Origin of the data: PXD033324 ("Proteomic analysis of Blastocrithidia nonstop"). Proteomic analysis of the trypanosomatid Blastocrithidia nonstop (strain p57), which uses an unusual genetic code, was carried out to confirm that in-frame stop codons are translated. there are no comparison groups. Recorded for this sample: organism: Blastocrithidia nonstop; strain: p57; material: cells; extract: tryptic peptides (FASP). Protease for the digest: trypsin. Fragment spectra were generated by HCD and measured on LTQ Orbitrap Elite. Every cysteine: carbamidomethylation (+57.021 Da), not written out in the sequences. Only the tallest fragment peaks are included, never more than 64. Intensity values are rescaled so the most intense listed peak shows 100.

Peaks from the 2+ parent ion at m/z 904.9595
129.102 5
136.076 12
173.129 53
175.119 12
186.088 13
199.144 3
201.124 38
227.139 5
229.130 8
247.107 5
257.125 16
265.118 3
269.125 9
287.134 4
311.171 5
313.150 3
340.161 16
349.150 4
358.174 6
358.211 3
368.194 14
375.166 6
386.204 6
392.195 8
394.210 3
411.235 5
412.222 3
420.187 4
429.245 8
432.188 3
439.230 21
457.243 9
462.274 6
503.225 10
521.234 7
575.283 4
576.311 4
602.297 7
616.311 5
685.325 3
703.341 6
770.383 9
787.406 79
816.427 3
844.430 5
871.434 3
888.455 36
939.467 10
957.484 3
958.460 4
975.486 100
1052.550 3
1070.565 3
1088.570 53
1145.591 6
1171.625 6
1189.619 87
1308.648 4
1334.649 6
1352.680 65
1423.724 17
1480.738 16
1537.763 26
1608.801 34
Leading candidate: TVAGGAYTLSTPNNSTVR
Reliability: 99%
Not ruled out: none found
PTMs: none
Calculated mass: 1807.9064 Da
Share of listed intensity explained: 83%
Cleavages seen: 12 of 17
Residues the ladder does not order: T1-V2, P12-N13, N14-V17
Peak identities:
m/z 175.119: y1
m/z 576.311: y5
m/z 787.406: y7
m/z 888.455: y8
m/z 975.486: y9
m/z 1088.570: y10
m/z 1189.619: y11
m/z 1352.680: y12
m/z 1423.724: y13
m/z 1480.738: y14
m/z 1537.763: y15
m/z 1608.801: y16
m/z 201.124: b2
m/z 386.204: b5
m/z 457.243: b6
m/z 358.211: y3-NH3
m/z 770.383: y7-NH3
m/z 871.434: y8-NH3
m/z 957.484: y9-H2O
m/z 958.460: y9-NH3
m/z 1070.565: y10-H2O
m/z 311.171: b4-H2O
m/z 368.194: b5-H2O
m/z 439.230: b6-H2O
m/z 602.297: b7-H2O
m/z 703.341: b8-H2O
m/z 816.427: b9-H2O
m/z 173.129: a2
m/z 429.245: a6
m/z 186.088: internal AGG
m/z 247.107: internal YT-H2O
m/z 257.125: internal AGGA
m/z 265.118: internal YT
m/z 313.150: internal TPN
m/z 349.150: internal GGAY
m/z 136.076: imm(Y)